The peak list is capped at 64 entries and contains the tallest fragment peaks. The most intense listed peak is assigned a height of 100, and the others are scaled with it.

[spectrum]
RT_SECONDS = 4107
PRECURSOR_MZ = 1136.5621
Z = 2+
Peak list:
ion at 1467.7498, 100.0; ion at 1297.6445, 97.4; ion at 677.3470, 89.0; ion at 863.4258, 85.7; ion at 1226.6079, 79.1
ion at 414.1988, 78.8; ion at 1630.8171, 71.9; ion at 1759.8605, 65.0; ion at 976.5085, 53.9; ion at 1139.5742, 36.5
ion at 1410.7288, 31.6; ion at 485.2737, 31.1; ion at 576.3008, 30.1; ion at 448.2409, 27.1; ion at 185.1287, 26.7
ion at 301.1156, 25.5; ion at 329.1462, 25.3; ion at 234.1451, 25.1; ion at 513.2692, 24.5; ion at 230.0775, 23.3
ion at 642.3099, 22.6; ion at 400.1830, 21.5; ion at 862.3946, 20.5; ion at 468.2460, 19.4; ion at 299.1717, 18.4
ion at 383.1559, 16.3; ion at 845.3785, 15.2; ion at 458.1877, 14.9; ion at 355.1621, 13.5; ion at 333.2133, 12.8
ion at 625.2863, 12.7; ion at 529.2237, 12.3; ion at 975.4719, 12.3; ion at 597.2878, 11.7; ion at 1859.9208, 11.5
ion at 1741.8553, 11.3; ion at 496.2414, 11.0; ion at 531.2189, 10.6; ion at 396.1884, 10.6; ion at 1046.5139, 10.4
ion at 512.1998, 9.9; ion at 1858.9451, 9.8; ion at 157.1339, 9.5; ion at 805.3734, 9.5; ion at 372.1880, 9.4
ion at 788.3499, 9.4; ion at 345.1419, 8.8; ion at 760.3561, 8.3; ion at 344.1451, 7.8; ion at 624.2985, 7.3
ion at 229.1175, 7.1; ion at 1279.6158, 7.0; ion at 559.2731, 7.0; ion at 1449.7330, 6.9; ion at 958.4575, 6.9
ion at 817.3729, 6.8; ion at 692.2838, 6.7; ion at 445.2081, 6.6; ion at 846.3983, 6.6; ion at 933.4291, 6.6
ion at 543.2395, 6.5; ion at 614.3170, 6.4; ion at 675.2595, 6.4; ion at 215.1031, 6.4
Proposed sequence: LANDVEYGLASYLWTQDVSK
Probability: 0.99
Formula: C103H154N24O34; Calculated monoisotopic mass: 2271.1059 Da; Mass error: +1.6 ppm; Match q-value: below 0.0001; Organism: Photorhabdus laumondii
Peak labels:
ion	m/z
y13	1467.7498
y11	1297.6445
y6	677.3470
y7	863.4258
y10	1226.6079
b4	414.1988
y14	1630.8171
y15	1759.8605
y8	976.5085
y9	1139.5742
y12	1410.7288
a5	485.2737
y5	576.3008
y4	448.2409
b2	185.1287
int AND	301.1156
int NDV	329.1462
y2	234.1451
b5	513.2692
int ND	230.0775
b6	642.3099
int ANDV	400.1830
b8	862.3946
b3	299.1717
int NDVE	458.1877
y3	333.2133
b6-NH3	625.2863
b9	975.4719
y15-H2O	1741.8553
b5-NH3	496.2414
int WTQD	531.2189
b4-H2O	396.1884
b10	1046.5139
a2	157.1339
b7	805.3734
b7-NH3	788.3499
int TQD	345.1419
int DVE	344.1451
b6-H2O	624.2985
int VE	229.1175
y5-NH3	559.2731
y13-H2O	1449.7330
b9-NH3	958.4575
y7-NH3	846.3983
a6	614.3170
int DV	215.1031

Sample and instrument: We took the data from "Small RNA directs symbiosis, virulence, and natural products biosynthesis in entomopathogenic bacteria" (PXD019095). The sample originates from Photorhabdus laumondii. Protease used: trypsin. For these measurements the instrument was Q Exactive.